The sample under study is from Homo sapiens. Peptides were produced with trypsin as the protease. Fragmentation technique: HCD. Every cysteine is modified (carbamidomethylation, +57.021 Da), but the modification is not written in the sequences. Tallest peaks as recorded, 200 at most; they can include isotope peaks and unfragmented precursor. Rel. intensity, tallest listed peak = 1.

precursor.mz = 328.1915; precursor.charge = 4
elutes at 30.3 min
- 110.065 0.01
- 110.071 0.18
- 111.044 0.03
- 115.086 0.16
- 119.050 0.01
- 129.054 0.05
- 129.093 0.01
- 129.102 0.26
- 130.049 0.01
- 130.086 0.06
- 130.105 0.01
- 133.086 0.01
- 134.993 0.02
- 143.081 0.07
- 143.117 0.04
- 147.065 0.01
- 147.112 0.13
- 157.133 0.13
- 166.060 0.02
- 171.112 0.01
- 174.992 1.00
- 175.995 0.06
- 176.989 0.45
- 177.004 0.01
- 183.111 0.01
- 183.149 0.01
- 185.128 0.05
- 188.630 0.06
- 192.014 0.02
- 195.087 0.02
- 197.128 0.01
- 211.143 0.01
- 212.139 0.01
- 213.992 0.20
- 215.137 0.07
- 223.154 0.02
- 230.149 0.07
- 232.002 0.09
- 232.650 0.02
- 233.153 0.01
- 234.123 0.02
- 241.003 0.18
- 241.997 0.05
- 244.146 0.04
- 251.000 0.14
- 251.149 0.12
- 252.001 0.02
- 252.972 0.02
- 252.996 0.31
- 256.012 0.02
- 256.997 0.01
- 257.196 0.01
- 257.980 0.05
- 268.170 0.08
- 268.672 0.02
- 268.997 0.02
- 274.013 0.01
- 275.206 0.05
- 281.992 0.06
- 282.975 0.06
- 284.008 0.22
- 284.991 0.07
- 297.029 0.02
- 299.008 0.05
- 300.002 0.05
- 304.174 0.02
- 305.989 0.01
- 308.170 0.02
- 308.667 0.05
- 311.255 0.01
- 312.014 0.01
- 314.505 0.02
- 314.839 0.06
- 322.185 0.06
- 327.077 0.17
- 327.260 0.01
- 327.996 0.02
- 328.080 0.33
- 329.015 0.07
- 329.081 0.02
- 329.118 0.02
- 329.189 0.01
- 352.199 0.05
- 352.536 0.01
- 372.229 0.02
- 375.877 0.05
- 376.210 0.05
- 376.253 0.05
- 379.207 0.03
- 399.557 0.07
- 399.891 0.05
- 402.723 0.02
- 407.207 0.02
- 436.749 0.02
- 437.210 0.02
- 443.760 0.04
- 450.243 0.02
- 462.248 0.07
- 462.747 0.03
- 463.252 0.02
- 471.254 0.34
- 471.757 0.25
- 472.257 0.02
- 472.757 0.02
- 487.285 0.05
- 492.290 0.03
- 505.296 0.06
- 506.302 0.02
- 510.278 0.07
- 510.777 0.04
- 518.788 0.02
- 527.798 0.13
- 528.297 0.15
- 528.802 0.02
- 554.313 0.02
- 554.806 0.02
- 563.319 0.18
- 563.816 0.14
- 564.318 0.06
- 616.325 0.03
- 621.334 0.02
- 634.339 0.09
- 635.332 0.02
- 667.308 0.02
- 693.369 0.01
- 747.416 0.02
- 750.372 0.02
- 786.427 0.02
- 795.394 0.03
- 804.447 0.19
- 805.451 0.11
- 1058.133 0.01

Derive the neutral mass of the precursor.
1308.737 Da, where the mass equals 4 times (m/z − 1.00728).

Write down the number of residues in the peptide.
The peptide has 12 residues.

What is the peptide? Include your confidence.
  IAALHGLEETKK | high, 99%

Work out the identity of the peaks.
imm(H)	110.071
y1-H2O	129.102
y1-NH3	130.086
y1-H2O+i	130.105
y1	147.112
a2	157.133
b2	185.128
y3^2	188.630
y4-H2O^2	244.146
y2-H2O	257.196
y2	275.206
internal LHG	308.170
y5-H2O^2	308.667
y8^3	314.505
internal ALH	322.185
y9^3	352.199
y9^3+i	352.536
y10^3	375.877
y10^3+i	376.210
y3	376.253
internal ALHG	379.207
y11^3	399.557
y11^3+i	399.891
y7^2	402.723
internal HGLE	437.210
y8-H2O^2	462.248
y8-H2O^2+i	462.747
y8-H2O^2+2i	463.252
y8^2	471.254
y8^2+i	471.757
y8^2+2i	472.257
y8^2+3i	472.757
y4-H2O	487.285
y4	505.296
y4+i	506.302
y9-H2O^2	518.788
y9^2	527.798
y9^2+i	528.297
y9^2+2i	528.802
y10-H2O^2	554.313
y10-NH3^2	554.806
b6	563.319
b6+i	564.318
y5-H2O	616.325
y5	634.339
y6	747.416
y7-H2O	786.427
y7	804.447
y7+i	805.451

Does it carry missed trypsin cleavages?
The number of missed sites is 1: after K11.